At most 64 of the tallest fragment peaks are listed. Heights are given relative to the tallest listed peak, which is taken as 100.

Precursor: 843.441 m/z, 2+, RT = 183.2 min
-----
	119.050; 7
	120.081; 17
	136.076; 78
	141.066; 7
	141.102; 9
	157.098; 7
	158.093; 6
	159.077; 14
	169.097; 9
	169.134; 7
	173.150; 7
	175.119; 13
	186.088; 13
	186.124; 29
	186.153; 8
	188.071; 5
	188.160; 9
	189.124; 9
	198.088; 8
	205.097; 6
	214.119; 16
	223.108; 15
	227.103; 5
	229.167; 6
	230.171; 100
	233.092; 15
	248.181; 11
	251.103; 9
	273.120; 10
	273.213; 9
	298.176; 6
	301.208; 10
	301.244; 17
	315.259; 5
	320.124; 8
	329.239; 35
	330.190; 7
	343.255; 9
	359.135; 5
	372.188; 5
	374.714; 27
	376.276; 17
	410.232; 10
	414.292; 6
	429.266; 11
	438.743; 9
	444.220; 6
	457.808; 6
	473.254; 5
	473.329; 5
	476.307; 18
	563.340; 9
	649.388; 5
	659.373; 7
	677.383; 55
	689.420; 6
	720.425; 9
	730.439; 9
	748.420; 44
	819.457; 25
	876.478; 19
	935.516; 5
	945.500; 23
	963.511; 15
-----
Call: (tmt)-VFSNAAGSYSANVGL
Confidence: 99%
Modifications: a TMT 6/10/11-plex tag on the N-terminus; Monoisotopic mass: 1684.8623 Da; Share of listed intensity explained: 69%; Cleavages seen: 9 of 14; Protein match: magnesium chelatase (EMIHUDRAFT_309350, R1F8J6); Protein's organism: Emiliania huxleyi; Observed mass: 1684.867 Da; Stretches of unproven order: Y9-V13, G14-L15
Peak annotations: 189.12 (y2+ +GL); 329.24 (b1+ +(tmt)-V); 476.31 (b2+ +F); 563.34 (b3+ +S); 677.38 (b4+ +N); 748.42 (b5+ +A); 819.46 (b6+ +A); 876.48 (b7+ +G); 963.51 (b8+ +S); 659.37 (b4-H2O+); 945.50 (b8-H2O+); 301.24 (a1+); 649.39 (a4+); 720.43 (a5+); 935.52 (a8+); 141.07 (SA-H2O internal); 157.10 (VG internal); 158.09 (NA-CO internal); 159.08 (SA internal); 186.09 (NA internal); 186.12 (NV-CO internal); 214.12 (NV internal); 223.11 (SY-CO internal); 233.09 (SY-H2O internal); 251.10 (SY internal); 273.12 (SNA internal); 372.19 (SANV internal); 120.08 (imm. F); 136.08 (imm. Y); 230.17 (tag ion)

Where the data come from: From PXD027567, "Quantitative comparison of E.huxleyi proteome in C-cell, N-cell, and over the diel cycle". This sample is of Emiliania huxleyi origin. Protease for the digest: trypsin. Instrument and fragmentation method: Q Exactive HF, HCD.